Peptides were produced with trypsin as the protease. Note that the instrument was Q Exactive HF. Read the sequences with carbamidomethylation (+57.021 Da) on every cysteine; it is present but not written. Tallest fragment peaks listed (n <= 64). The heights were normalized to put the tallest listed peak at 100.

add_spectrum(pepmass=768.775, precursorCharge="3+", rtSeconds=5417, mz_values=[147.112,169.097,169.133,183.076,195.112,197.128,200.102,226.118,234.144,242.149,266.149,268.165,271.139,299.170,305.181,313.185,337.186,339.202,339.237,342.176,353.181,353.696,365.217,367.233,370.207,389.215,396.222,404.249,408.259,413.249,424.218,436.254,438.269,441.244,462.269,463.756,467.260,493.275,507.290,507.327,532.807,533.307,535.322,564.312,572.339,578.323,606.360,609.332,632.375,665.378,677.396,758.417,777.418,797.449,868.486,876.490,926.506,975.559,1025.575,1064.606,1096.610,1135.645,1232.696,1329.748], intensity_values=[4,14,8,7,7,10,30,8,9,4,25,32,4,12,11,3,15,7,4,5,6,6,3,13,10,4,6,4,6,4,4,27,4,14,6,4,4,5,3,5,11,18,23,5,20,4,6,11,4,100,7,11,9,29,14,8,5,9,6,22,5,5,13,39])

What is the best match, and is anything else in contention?
AQVAAPAPAVVPPAPVAPQPAVASK
Est. probability: 99%

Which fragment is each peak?
147.11 [y1 +K], 234.14 [y2 +S], 305.18 [y3 +A], 404.25 [y4 +V], 572.34 [y6 +PA], 797.45 [y8 +PQ], 868.49 [y9 +A], 1064.61 [y11 +PV], 532.81 [y11^2+], 1135.65 [y12 +A], 1232.70 [y13 +P], 1329.75 [y14 +P], 665.38 [y14^2+], 200.10 [b2 +AQ], 299.17 [b3 +V], 370.21 [b4 +A], 441.24 [b5 +A], 609.33 [b7 +PA], 777.42 [b9 +PA], 876.49 [b10 +V], 975.56 [b11 +V], 183.08 [b2-17], 353.18 [b4-17], 424.22 [b5-17], 413.25 [a5], 169.10 [internal AP], 169.13 [internal VP-28], 195.11 [internal PP], 197.13 [internal VP], 226.12 [internal PQ], 242.15 [internal VAA], 266.15 [internal PAP], 268.17 [internal PAV], 337.19 [internal APAP], 339.20 [internal VAAP], 365.22 [internal VPPA], 367.23 [internal PAVV], 396.22 [internal VAPQ], 436.25 [internal PAPAV], 462.27 [internal PPAPV], 493.28 [internal PVAPQ], 533.31 [internal PPAPVA], 535.32 [internal PAPAVV], 564.31 [internal PQPAVA]

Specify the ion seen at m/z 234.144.
The annotation at m/z 234.144 is y2, which stands for the last 2 residues (SK), charge 1+.

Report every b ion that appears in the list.
b2, b3, b4, b5, b7, b9, b10 and b11.